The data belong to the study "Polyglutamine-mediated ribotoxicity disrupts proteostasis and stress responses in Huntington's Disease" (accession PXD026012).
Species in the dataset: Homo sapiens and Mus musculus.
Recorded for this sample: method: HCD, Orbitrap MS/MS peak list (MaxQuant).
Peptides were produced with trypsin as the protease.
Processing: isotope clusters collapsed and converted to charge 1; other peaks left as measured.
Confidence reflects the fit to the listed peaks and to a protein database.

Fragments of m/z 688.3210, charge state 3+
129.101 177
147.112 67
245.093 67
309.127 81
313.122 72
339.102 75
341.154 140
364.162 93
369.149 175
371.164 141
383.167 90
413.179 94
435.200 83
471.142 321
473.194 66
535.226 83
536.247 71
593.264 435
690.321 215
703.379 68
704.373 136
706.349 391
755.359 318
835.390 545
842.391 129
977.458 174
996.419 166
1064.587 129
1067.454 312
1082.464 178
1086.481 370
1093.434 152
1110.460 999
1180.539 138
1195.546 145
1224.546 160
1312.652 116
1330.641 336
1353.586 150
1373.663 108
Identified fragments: y10-NH3²⁺ = 535.226, y7 = 755.359, b17-NH3²⁺ = 835.390, y8 = 842.391, b10 = 977.458, y10 = 1086.481
Best match: SKGSQGTSPFPM[Oxidation]SPPSPDSR
Confidence: 60%
Lower-ranked matches: other - 40%
Precursor neutral mass: 2061.941 Da